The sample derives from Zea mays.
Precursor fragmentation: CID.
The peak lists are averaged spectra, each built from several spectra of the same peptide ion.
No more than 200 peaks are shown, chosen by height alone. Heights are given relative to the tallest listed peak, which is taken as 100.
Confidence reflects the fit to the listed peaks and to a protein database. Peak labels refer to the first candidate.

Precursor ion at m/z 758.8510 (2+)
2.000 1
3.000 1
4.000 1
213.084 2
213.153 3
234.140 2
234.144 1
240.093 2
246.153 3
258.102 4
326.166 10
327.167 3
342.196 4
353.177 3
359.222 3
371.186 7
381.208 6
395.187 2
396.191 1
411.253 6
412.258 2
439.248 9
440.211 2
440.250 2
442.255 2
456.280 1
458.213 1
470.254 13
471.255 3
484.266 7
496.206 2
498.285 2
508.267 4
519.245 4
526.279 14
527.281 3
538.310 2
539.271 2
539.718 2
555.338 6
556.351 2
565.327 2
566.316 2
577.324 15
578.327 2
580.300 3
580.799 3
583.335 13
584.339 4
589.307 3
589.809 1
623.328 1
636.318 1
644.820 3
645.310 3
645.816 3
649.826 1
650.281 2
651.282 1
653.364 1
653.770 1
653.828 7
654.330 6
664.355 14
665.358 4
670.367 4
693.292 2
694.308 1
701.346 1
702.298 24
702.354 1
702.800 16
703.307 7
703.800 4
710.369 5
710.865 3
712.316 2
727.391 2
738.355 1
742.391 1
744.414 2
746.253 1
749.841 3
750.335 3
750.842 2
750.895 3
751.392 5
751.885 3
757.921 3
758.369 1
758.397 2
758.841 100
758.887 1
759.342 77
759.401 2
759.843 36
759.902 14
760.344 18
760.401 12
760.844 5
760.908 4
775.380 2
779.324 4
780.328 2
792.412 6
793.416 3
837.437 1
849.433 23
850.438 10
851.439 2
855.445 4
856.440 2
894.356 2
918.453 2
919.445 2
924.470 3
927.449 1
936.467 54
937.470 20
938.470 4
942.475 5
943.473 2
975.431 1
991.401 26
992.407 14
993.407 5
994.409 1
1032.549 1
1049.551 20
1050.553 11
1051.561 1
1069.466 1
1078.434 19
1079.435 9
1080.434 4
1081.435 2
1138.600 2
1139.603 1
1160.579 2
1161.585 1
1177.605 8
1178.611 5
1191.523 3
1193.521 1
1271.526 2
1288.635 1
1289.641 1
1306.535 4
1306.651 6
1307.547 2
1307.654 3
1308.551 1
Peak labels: 246.153 y2 +AR, 519.245 y5 +ASD, 650.281 y6 +M, 779.324 y7 +E, 894.356 y8 +D, 991.401 y9 +P, 496.206 y9^2, 1078.434 y10 +S, 539.718 y10^2, 1191.523 y11 +I, 1306.535 y12 +D, 653.770 y12^2, 702.298 y13^2 +P, 326.166 b3 +LPD, 439.248 b4 +I, 526.279 b5 +S, 623.328 b6 +P, 738.355 b7 +D, 1069.466 b10 +EMA, 1271.526 b12 +SD, 693.292 y13-H2O^2, 508.267 b5-H2O, 411.253 a4, 498.285 a5, 710.369 a7, 749.841 p-H2O^2, 750.335 p-NH3^2, 758.841 p^2, 327.167 b3 isotope, 412.258 a4 isotope, 440.250 b4 isotope, 527.281 b5 isotope, 651.282 y6 isotope, 702.800 y13^2 isotope, 703.307 y13^2 2nd isotope, 703.800 y13^2 3rd isotope, 750.842 p-NH3^2 isotope, 759.342 p^2 isotope, 759.843 p^2 2nd isotope, 760.344 p^2 3rd isotope, 780.328 y7 isotope, 992.407 y9 isotope, 993.407 y9 2nd isotope, 994.409 y9 3rd isotope, 1079.435 y10 isotope, 1080.434 y10 2nd isotope, 1081.435 y10 3rd isotope, 1307.547 y12 isotope, 1308.551 y12 2nd isotope
ID: LPDISPDEMASDAR - high, 99%
Formula: C62H101N17O25S
Theoretical neutral mass: 1515.6875 Da
Bond coverage: 11 of 13